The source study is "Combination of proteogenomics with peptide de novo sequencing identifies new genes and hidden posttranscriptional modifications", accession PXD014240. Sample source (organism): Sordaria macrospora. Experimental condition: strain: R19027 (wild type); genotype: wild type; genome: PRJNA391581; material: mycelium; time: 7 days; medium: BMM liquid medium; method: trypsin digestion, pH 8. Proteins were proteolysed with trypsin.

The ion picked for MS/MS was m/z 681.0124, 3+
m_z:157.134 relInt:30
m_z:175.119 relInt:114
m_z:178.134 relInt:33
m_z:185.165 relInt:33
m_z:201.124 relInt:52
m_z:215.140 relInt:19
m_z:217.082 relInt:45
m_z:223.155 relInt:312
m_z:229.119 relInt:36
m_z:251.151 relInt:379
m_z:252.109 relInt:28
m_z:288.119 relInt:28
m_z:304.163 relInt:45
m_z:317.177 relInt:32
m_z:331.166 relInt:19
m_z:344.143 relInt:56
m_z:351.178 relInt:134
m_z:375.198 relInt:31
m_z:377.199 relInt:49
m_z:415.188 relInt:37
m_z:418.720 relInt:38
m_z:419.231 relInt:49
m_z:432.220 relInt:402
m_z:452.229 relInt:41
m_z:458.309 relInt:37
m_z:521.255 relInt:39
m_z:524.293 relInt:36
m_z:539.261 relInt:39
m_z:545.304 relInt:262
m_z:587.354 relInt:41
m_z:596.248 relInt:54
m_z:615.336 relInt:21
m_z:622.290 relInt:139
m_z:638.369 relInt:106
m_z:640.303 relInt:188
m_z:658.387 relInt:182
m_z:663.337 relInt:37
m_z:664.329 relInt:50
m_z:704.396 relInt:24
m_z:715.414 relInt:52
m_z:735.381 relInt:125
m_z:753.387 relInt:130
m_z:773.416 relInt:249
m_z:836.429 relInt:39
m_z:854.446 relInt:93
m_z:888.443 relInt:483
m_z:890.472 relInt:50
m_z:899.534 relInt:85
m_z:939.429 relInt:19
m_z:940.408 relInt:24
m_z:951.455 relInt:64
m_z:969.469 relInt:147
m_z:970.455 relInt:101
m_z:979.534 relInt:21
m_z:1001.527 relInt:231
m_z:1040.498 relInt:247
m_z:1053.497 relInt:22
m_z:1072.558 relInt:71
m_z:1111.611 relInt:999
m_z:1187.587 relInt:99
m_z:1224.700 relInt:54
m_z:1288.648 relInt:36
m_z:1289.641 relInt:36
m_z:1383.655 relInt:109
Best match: HGSLGSTLTDALDDLIGAER
Match probability: 0.99
Bond coverage: 15 of 19
From protein: Transcription initiation factor IIA subunit 2 (SMACR_04761, A0A8S9A8S0)
Protein positions: 15-34
Organism: Sordaria macrospora
Residues whose order the peaks leave open: H1-G5
Peak identities:
mz,ion
888.443,y8
432.220,y4
545.304,y5
773.416,y7
1040.498,b11
1001.527,y9
640.303,b7
658.387,y6
969.469,b10
622.290,b7-H2O
753.387,b8
735.381,b8-H2O
175.119,y1
1383.655,b14
1187.587,y11
854.446,b9
1072.558,y10
951.455,b10-H2O
344.143,int. LDD
201.124,int. SL
377.199,b8^2
217.082,int. TD
304.163,y2
452.229,b5
836.429,b9-H2O
539.261,b6
521.255,b6-H2O
418.720,b9-H2O^2
415.188,y4-NH3
1289.641,y12 iso1
1288.648,y12
229.119,int. LD
375.198,y3
288.119,int. TDA
215.140,int. TL
Probable co-eluting peptide: GFDSEKEFIVWSEIISR, 3+, precursor 681.35. Ions: y6 704.396, y7 890.472, b8 940.408, b9 1053.497